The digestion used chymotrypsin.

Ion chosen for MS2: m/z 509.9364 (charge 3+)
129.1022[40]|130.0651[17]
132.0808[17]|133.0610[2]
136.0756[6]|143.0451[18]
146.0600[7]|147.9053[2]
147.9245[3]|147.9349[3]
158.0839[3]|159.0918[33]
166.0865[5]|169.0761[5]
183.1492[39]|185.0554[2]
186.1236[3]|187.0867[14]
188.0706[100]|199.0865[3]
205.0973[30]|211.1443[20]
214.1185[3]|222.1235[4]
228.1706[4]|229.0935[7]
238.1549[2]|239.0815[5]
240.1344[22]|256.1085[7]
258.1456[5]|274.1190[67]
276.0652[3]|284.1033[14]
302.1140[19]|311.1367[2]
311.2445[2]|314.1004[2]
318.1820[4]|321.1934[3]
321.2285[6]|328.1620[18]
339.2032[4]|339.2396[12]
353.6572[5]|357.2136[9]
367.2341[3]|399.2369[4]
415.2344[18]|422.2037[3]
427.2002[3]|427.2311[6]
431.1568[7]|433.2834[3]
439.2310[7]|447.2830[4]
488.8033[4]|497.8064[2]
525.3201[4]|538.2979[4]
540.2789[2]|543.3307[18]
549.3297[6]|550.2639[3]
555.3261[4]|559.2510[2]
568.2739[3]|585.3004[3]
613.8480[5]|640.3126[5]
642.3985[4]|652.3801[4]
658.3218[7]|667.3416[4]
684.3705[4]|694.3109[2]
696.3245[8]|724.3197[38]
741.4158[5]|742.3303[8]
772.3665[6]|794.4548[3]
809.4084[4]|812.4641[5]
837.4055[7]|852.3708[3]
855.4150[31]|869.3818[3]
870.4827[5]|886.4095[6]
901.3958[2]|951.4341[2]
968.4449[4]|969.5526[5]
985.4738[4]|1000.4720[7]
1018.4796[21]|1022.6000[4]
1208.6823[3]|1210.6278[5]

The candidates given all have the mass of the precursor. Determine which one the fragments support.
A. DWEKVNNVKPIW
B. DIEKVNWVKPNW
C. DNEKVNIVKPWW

DWEKVNNVKPIW (A). Matched b and y ions stand at 17 for A, 1 for B and 1 for C.

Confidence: secure, 99%
Marked peaks: 159.0918: Imm-W; 187.0867: y(1)-H2O; 205.0973: y(1); 274.1190: a(2); 284.1033: b(2)-H2O; 302.1140: b(2); 318.1820: y(2); 328.1620: internal-VNN; 339.2032: internal-EKV-H2O; 339.2396: internal-KPI; 357.2136: internal-EKV; 415.2344: y(3); 427.2311: y(7)-NH3++; 431.1568: b(3); 525.3201: y(4)-H2O; 543.3307: y(4); 549.3297: y(9)++; 559.2510: b(4); 613.8480: y(10)++; 640.3126: b(5)-H2O; 642.3985: y(5); 658.3218: b(5); 772.3665: b(6); 869.3818: b(7)-NH3; 870.4827: y(7); 886.4095: b(7); 968.4449: b(8)-NH3; 969.5526: y(8); 985.4738: b(8); 1208.6823: y(10)-H2O; 1210.6278: b(10)